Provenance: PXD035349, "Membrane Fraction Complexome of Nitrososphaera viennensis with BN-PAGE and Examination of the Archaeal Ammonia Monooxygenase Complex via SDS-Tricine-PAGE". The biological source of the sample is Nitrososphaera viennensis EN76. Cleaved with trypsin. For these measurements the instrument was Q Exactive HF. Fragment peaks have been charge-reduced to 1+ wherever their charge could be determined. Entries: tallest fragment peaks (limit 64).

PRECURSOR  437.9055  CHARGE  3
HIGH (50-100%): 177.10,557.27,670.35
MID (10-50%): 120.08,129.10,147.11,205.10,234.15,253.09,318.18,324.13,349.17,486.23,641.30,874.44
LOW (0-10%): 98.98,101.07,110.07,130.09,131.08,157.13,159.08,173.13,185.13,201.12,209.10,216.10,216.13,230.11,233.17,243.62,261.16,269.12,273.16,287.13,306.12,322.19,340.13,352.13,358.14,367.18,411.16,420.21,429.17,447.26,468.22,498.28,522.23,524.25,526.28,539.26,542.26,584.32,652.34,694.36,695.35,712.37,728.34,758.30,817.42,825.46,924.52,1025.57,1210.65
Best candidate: TGGATVIQHSVNK (confidence 90%)
Modifications: none
Formula: C55H94N18O19
Error: +0.3 ppm
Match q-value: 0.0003
Measured neutral mass: 1310.695 Da
Marked peaks: Imm-Q at 101.07, Imm-H at 110.07, y1-H2O at 129.10, y1-NH3 at 130.09, y2²⁺ at 131.08, y1 at 147.11, b2 at 159.08, b3 at 216.10, y2 at 261.16, b4-H2O at 269.12, b4 at 287.13, y4 at 447.26, b11²⁺ at 526.28, y6-H2O at 694.36, y6-NH3 at 695.35, y6 at 712.37, y7 at 825.46, y8 at 924.52, y9 at 1025.57, y12 at 1210.65